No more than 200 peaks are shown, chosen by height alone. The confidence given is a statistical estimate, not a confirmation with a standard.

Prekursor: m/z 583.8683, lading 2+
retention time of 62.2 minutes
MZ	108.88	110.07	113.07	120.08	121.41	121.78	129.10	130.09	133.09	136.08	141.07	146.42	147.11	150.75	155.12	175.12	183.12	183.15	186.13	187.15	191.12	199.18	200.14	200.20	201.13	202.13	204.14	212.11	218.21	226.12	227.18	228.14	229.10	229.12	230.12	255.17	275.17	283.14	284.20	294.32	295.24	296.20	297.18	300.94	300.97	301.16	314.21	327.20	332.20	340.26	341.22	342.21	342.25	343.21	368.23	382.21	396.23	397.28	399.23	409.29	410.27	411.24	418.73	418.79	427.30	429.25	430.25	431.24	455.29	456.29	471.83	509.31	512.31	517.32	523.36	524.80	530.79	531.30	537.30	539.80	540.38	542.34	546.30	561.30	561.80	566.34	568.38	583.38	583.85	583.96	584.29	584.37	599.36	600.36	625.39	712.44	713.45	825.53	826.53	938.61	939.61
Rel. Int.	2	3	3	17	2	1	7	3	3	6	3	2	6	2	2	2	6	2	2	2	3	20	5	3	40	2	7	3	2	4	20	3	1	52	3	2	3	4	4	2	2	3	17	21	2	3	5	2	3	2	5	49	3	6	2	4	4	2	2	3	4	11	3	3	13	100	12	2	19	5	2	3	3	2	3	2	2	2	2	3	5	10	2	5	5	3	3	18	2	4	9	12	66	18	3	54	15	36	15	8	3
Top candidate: N[Deamidated]LILLGLPGAGK (high)
Mods: deamidation on N1
Cleavages seen: 10 of 11
Precursor neutral mass: 1165.722 Da
Fragment annotation: 147.11 y1+; 204.14 y2+; 275.17 y3+; 332.20 y4+; 429.25 y5+; 542.34 y6+; 599.36 y7+; 712.44 y8+; 825.53 y9+; 938.61 y10+; 229.12 b2+; 342.21 b3+; 455.29 b4+; 568.38 b5+; 625.39 b6+; 129.10 y1-H2O+; 130.09 y1-NH3+; 186.13 y2-H2O+; 201.13 a2+; 314.21 a3+; 427.30 a4+; 540.38 a5+; 199.18 int(LI-CO); 226.12 int(PGA); 227.18 int(LI); 283.14 int(PGAG); 284.20 int(LLG); 340.26 int(LIL); 397.28 int(ILLG); 202.13 a2+ 13C; 230.12 b2+ 13C; 343.21 b3+ 13C; 430.25 y5+ 13C; 456.29 b4+ 13C; 600.36 y7+ 13C; 713.45 y8+ 13C; 826.53 y9+ 13C

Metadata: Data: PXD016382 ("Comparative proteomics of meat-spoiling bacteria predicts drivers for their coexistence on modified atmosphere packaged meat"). Digestion of the proteins employed trypsin. How were the spectra acquired? On Q Exactive HF-X, using HCD.